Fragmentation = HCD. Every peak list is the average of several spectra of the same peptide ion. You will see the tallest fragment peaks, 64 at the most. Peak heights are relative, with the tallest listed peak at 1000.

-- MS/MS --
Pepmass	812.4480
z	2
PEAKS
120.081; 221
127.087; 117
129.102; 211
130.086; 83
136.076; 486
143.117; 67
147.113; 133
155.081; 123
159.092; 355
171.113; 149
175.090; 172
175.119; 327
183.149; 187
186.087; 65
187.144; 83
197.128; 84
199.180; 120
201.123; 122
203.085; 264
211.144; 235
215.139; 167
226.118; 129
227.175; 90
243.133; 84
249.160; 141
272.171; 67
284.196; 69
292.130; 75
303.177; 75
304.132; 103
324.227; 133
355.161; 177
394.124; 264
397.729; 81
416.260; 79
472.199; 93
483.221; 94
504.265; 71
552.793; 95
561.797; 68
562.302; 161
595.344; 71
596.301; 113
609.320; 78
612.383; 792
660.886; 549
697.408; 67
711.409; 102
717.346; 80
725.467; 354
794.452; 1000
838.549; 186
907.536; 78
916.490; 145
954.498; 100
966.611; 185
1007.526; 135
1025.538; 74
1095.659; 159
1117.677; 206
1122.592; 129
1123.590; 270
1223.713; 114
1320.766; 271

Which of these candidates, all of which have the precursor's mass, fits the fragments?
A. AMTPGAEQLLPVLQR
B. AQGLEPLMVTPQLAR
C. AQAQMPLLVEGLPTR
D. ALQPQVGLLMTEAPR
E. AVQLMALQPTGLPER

Option A, AMTPGAEQLLPVLQR.

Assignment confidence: very high, 99%
Fragment ions:
- 175.119: y1 +R
- 303.177: y2 +Q
- 416.260: y3 +L
- 612.383: y5 +PV
- 725.467: y6 +L
- 838.549: y7 +L
- 966.611: y8 +Q
- 1095.659: y9 +E
- 1223.713: y11 +GA
- 1320.766: y12 +P
- 660.886: y12^2
- 711.409: y13^2 +T
- 203.085: b2 +AM
- 304.132: b3 +T
- 175.090: a2
- 226.118: int PGA
- 324.227: int LLP
- 355.161: int PGAE
- 483.221: int PGAEQ
- 596.301: int PGAEQL